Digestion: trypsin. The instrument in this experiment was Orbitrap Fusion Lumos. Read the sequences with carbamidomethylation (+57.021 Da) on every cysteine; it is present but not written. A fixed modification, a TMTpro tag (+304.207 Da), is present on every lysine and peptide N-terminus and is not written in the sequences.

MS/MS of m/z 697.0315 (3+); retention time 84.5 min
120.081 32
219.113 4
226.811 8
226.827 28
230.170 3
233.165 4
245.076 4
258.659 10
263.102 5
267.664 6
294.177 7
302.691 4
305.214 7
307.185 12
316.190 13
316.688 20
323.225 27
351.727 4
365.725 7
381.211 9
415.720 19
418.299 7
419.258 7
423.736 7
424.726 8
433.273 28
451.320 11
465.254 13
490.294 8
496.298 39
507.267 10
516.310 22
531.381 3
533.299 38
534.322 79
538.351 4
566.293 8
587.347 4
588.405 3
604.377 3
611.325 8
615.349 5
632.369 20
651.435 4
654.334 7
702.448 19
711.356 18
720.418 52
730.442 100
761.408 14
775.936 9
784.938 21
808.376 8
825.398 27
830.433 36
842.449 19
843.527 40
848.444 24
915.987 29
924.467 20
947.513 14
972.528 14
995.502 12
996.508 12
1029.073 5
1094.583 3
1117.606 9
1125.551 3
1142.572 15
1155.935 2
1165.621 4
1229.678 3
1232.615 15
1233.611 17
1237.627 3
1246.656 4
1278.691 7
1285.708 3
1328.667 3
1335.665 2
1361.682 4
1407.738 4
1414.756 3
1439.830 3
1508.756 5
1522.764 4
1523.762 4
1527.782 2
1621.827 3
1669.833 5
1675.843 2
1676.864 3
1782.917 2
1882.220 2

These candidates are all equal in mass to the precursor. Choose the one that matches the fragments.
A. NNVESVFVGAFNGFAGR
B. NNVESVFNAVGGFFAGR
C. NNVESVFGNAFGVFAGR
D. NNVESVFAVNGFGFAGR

Answer: D
Matches among the b and y ions: 11 for A, 12 for B, 10 for C and 16 for D.

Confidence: secure, 99%
Fragment ions:
| m/z | ion |
|---|---|
| 120.081 | imm. F |
| 305.214 | cleaved tag |
| 419.258 | b1+ |
| 507.267 | y5+ |
| 533.299 | b2+ |
| 604.377 | a3+ |
| 615.349 | b3-NH3+ |
| 632.369 | b3+ |
| 654.334 | y6+ |
| 711.356 | y7+ |
| 761.408 | b4+ |
| 808.376 | y8-NH3+ |
| 825.398 | y8+ |
| 830.433 | b5-H2O+ |
| 848.444 | b5+ |
| 924.467 | y9+ |
| 947.513 | b6+ |
| 995.502 | y10+ |
| 996.508 | y10+ 13C |
| 1094.583 | b7+ |
| 1125.551 | y11-NH3+ |
| 1142.572 | y11+ |
| 1165.621 | b8+ |
| 1328.667 | y13+ |
| 1621.827 | b13-H2O+ |